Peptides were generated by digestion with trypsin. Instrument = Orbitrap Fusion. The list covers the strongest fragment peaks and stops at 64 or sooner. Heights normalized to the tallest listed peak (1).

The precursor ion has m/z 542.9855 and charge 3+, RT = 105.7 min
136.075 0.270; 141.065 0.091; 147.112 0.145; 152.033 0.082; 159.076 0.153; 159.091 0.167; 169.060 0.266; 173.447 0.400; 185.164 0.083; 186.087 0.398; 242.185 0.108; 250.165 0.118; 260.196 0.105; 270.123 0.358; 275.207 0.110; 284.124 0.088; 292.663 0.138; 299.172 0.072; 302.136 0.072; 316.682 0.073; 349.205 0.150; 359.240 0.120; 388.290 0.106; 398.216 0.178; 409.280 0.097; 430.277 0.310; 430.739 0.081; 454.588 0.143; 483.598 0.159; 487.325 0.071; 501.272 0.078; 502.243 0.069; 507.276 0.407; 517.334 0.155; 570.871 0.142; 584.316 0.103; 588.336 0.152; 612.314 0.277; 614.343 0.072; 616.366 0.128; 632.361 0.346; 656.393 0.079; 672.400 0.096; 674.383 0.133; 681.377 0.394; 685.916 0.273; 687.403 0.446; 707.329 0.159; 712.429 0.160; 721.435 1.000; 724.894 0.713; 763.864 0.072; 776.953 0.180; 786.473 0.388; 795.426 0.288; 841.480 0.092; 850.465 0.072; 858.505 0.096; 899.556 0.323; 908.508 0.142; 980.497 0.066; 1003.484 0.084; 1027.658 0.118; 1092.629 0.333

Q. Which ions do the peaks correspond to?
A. 147.11 [y1] | 169.06 [b2-NH3] | 186.09 [b2] | 242.19 [y2-H2O] | 260.20 [y2] | 284.12 [internal-ATE-H2O] | 302.14 [internal-ATE] | 487.33 [y4] | 570.87 [y10^2] | 616.37 [y5] | 685.92 [y12^2] | 687.40 [y6] | 712.43 [y13-H2O^2] | 721.44 [y13^2] | 776.95 [y14-NH3^2] | 786.47 [y7] | 841.48 [b8] | 899.56 [y8] | 1027.66 [y9]

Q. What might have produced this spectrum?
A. GQATEIKIVAENILK, firm

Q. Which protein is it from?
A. ATP-dependent Clp protease proteolytic subunit (clpP, A0A3E2VFN5, Enterocloster citroniae), residues 131 to 145 (other genes whose proteins hold it: 2).

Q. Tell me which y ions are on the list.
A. y1, y2, y4, y5, y6, y7, y8, y9, y10, y12 and y13.